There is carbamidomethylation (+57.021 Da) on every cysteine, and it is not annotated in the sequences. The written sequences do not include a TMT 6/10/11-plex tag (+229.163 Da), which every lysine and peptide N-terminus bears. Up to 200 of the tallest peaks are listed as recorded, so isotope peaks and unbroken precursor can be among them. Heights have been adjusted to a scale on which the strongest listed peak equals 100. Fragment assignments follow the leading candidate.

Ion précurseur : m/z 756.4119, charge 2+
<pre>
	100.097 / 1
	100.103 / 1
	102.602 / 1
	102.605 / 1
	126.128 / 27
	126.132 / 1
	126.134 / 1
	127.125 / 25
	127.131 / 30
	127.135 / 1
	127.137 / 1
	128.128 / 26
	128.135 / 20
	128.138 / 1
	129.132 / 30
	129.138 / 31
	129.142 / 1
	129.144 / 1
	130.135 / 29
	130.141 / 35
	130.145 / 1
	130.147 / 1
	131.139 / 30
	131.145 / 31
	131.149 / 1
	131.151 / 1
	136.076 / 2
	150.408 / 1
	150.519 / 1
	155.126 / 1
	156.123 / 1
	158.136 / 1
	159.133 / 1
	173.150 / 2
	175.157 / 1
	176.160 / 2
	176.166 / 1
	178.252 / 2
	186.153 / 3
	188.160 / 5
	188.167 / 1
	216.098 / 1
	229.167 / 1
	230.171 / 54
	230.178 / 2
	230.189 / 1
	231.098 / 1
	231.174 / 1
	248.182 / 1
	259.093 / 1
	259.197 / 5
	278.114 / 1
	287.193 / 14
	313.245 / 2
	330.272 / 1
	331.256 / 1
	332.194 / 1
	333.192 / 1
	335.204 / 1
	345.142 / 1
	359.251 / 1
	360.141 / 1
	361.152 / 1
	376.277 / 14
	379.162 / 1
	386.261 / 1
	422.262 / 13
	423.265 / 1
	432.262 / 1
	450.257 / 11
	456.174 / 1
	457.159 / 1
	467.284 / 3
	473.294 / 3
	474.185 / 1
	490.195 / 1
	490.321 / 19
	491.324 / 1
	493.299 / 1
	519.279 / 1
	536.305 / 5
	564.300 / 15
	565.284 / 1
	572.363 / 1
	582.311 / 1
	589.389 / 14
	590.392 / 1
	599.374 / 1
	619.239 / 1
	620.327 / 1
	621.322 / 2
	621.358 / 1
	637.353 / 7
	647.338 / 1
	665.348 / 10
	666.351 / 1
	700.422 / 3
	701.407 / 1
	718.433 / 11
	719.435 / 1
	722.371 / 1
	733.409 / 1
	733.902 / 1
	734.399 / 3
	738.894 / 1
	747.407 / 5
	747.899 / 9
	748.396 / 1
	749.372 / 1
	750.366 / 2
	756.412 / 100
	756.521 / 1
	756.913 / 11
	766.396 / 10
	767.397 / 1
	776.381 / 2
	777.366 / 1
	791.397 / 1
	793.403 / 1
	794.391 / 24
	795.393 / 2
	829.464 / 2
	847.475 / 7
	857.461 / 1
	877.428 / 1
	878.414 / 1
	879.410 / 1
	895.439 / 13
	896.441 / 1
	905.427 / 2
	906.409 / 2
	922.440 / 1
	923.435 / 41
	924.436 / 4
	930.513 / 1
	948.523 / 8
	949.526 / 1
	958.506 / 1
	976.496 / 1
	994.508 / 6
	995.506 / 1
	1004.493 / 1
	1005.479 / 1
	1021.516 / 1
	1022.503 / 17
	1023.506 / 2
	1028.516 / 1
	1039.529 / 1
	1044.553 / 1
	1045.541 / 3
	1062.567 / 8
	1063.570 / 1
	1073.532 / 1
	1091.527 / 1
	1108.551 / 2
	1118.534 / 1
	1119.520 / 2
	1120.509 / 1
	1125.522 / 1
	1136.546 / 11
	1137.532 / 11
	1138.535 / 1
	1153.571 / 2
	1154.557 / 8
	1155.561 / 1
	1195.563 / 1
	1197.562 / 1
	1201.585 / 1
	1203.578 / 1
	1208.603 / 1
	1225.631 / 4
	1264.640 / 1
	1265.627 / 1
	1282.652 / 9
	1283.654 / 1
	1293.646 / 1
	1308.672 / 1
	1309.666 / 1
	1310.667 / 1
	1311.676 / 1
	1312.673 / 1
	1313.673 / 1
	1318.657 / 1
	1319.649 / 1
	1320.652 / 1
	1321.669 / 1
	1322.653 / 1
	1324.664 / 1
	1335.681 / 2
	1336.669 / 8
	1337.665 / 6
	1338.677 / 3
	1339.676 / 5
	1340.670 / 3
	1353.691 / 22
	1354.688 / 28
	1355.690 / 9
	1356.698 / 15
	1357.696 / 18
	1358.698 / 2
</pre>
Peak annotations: 756.412 precursor^2; 230.171 cleaved tag; 923.435 b6; 130.141 reporter; 129.138 reporter; 131.145 reporter; 129.132 reporter; 127.131 reporter; 131.139 reporter; 130.135 reporter; 126.128 reporter; 128.128 reporter; 127.125 reporter; 794.391 b5; 128.135 reporter; 490.321 y2; 1022.503 b7; 564.300 b3; 376.277 y1; 287.193 b1; 589.389 y3; 895.439 a6; 422.262 a2; 756.913 precursor^2 isotope; 718.433 y4; 1136.546 b8; 450.257 b2; 766.396 a5; 665.348 b4; 747.899 precursor-NH3^2; 948.523 y6; 1062.567 y7; 637.353 a4; 847.475 y5; 994.508 a7; 536.305 a3; 259.197 a1; 747.407 precursor-H2O^2; 924.436 b6 isotope; 1225.631 y8; 473.294 y2-NH3; 700.422 y4-H2O; 1045.541 y7-NH3; 136.076 imm(Y); 829.464 y5-H2O; 906.409 b6-NH3; 776.381 b5-H2O; 795.393 b5 isotope; 1119.520 b8-NH3; 1023.506 b7 isotope; 1108.551 a8; 905.427 b6-H2O; 647.338 b4-H2O; 278.114 int. YN; 474.185 int. NTEE; 896.441 a6 isotope; 930.513 y6-H2O; 748.396 precursor-NH3^2 isotope; 216.098 int. NT; 130.145 reporter; 231.098 int. TE; 127.135 reporter; 129.142 reporter; 777.366 b5-NH3; 491.324 y2 isotope; 949.526 y6 isotope; 127.137 reporter; 1004.493 b7-H2O; 129.144 reporter; 590.392 y3 isotope; 719.435 y4 isotope; 131.151 reporter; 259.093 int. EE; 1005.479 b7-NH3; 130.147 reporter; 360.141 int. TEE; 1063.570 y7 isotope; 767.397 a5 isotope; 361.152 int. YNT-H2O; 131.149 reporter; 126.134 reporter; 1118.534 b8-H2O; 423.265 a2 isotope; 1044.553 y7-H2O; 128.138 reporter; 345.142 int. NTE; 379.162 int. YNT; 126.132 reporter; 1208.603 y8-NH3; 995.506 a7 isotope; 359.251 y1-NH3; 666.351 b4 isotope; 701.407 y4-NH3; 572.363 y3-NH3
Peptide candidates:
1. GYNTEEVNK (confidence 99%)
Chemical formula: C60[13C]8H108N14[15N]2O22
Calculated monoisotopic mass: 1510.8033 Da
Precursor error: +3.9 ppm
Protein match: DivIVA family protein (Dhaf_4043, B8FT37)
Protein positions: 19-27
Organism: Desulfitobacterium hafniense
Precursor neutral mass: 1510.809 Da

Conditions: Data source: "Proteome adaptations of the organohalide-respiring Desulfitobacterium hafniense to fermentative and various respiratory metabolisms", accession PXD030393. Derived from Desulfitobacterium hafniense DCB-2. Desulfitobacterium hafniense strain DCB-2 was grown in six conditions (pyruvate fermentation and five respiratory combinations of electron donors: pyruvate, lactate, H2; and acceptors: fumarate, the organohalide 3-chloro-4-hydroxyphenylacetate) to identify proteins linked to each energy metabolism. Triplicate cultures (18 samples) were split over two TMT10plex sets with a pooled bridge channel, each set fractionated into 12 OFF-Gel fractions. Sample details: strain: DCB-2; material: cells; extract: OFF-Gel peptide fraction; fraction: 02. Digestion protease: trypsin. For these measurements the instrument was Orbitrap Fusion Lumos and fragmentation was done by HCD.